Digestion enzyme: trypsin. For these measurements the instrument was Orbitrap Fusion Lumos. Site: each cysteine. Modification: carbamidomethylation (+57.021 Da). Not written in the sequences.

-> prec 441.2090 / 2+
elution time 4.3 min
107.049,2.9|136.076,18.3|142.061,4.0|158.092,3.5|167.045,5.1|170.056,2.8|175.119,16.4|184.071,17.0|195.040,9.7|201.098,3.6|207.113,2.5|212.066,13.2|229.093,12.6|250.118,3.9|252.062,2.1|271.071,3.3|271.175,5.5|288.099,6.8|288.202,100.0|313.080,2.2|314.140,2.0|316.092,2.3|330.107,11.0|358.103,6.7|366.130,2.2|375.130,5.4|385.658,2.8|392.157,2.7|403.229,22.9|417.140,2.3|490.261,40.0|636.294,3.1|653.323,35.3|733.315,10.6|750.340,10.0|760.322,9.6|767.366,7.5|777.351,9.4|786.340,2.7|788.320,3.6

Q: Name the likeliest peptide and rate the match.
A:
1. NNYSDLR	0.99

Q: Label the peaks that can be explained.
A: 136.076 -> immonium Y; 158.092 -> y1-NH3; 175.119 -> y1; 201.098 -> a2; 212.066 -> b2-NH3; 229.093 -> b2; 271.175 -> y2-NH3; 288.202 -> y2; 366.130 -> internal YSD; 375.130 -> b3-NH3; 392.157 -> b3; 403.229 -> y3; 490.261 -> y4; 636.294 -> y5-NH3; 653.323 -> y5; 750.340 -> y6-NH3; 767.366 -> y6